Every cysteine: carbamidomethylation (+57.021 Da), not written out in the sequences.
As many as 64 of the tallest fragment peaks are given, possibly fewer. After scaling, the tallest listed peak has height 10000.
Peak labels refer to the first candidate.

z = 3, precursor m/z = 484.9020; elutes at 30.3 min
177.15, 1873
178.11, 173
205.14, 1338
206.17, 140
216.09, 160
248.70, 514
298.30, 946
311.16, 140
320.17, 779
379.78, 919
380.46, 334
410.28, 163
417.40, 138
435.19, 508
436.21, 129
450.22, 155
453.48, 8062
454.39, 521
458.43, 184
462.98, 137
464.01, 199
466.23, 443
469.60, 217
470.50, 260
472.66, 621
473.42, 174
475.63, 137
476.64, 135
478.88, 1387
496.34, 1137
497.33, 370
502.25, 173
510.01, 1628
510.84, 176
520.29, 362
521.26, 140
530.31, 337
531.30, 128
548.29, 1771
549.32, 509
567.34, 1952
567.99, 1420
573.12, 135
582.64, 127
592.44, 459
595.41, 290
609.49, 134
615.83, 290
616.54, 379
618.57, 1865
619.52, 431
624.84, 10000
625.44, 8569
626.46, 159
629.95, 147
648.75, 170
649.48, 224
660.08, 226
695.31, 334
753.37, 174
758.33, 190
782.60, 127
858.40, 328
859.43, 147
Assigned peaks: 624.84 is y10++, 453.48 is y7++, 567.34 is y9++, 177.15 is a2, 548.29 is b5, 510.01 is y8++, 205.14 is b2, 496.34 is y4, 298.30 is y5++, 379.78 is y6++, 320.17 is b3, 248.70 is y4++, 549.32 is b5 iso1, 435.19 is b4, 497.33 is y4 iso1, 520.29 is a5, 530.31 is b5-H2O, 695.31 is b6, 858.40 is b7, 595.41 is y5, 615.83 is y10-H2O++, 859.43 is b7 iso1, 436.21 is b4 iso1, 531.30 is b5-H2O iso1
Putative peptide: GFDDIFYVPHSR (very high)
Mods: none
Mass error: +0.6 ppm
Intensity explained: 62%
Backbone bonds with an ion: 7 of 11
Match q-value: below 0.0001
Measured neutral mass: 1451.684 Da
Order taken from the database: G1-F2, P9-R12

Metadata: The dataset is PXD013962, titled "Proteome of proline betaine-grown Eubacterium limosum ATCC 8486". Sample from Eubacterium limosum. Sample details: strain: ATCC 8486; material: cells; medium: defined medium with 50 mM proline betaine; treatment: growth substrate proline betaine. Proteolysis: trypsin. The experiment used Orbitrap Fusion as its mass spectrometer. The fragment scans are low resolution (about ±0.5 m/z).